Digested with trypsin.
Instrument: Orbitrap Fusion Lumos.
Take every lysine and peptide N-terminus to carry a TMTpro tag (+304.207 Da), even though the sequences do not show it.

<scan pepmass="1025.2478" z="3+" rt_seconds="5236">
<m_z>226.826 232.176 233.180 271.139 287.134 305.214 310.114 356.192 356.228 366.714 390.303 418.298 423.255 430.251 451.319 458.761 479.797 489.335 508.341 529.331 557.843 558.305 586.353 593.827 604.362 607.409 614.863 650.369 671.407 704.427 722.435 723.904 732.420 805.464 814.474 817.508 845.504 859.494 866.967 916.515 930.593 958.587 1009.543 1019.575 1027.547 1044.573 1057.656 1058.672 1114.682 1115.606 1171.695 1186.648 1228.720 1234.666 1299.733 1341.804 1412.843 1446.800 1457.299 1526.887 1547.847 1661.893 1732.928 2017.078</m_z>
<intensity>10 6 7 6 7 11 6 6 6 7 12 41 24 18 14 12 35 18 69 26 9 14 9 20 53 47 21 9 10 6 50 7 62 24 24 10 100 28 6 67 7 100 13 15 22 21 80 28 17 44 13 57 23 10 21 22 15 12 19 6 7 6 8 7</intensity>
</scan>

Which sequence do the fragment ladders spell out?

Precursor: m/z 1025.2478; charge: 3+; neutral mass: 3072.722 Da.

From the C-terminus, the y series, with water plus one proton (19.018) as its origin:
y1 451.319: +432.301 = K(+304.21)
y2 508.341: +57.022 = G
y3 607.409: +99.068 = V
y4 722.435: +115.026 = D
y5 859.494: +137.059 = H
y6 916.515: +57.021 = G
y7 1044.573: +128.058 = Q
y8 1115.606: +71.033 = A
y9 1186.648: +71.042 = A
y10 1299.733: +113.085 = L/I
y11 1446.800: +147.067 = F
y12 1547.847: +101.047 = T
y13 1661.893: +114.046 = N
y14 1732.928: +71.035 = A
y? 2017.078: +284.150 = a gap consistent with Q + R
Final y -> MH+: 1056.65 = a gap (residues unknown)

From a start of one proton (1.007), the b ions read from the N-terminal end:
b1 418.298: +417.291 = L/I with the terminal +304.21
b2 489.335: +71.037 = A
b3 604.362: +115.027 = D
b4 732.420: +128.058 = Q
b5 845.504: +113.084 = L/I
b6 958.587: +113.083 = L/I
b7 1057.656: +99.069 = V
b8 1114.682: +57.026 = G
b9 1171.695: +57.013 = G
b10 1228.720: +57.025 = G
b11 1341.804: +113.084 = L/I
b12 1412.843: +71.039 = A
b13 1526.887: +114.044 = N

Peptide: IADQLIVGGGIANTFIAAQGHDVGK | calculated mass: 3072.722 Da. The masses do not tell L from I, so that choice is not read from the ladders.

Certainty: near certain
Explained peaks:
* 845.504 = b5
* 958.587 = b6
* 1057.656 = b7
* 508.341 = y2
* 916.515 = y6
* 732.420 = b4
* 1186.648 = y9
* 604.362 = b3
* 722.435 = y4
* 607.409 = y3
* 1115.606 = y8
* 418.298 = b1
* 859.494 = y5
* 1228.720 = b10
* 1341.804 = b11
* 1027.547 = y7-NH3
* 1044.573 = y7
* 1299.733 = y10
* 593.827 = y9²⁺
* 489.335 = b2
* 430.251 = y5²⁺
* 1114.682 = b8
* 1019.575 = precursor-NH3³⁺
* 1412.843 = b12
* 451.319 = y1
* 558.305 = y8²⁺
* 1171.695 = b9
* 458.761 = y6²⁺
* 1446.800 = y11
* 390.303 = a1
* 305.214 = cleaved tag
* 817.508 = a5
* 650.369 = y10²⁺
* 586.353 = b3-H2O
* 1732.928 = y14
* 287.134 = int ANT
* 1547.847 = y12
* 2017.078 = y18
* 930.593 = a6
* 723.904 = y11²⁺
* 866.967 = y14²⁺
* 1526.887 = b13
* 1661.893 = y13
* 704.427 = y4-H2O
* 356.192 = int GIAN
* 271.139 = int AAQ
* 310.114 = int GHD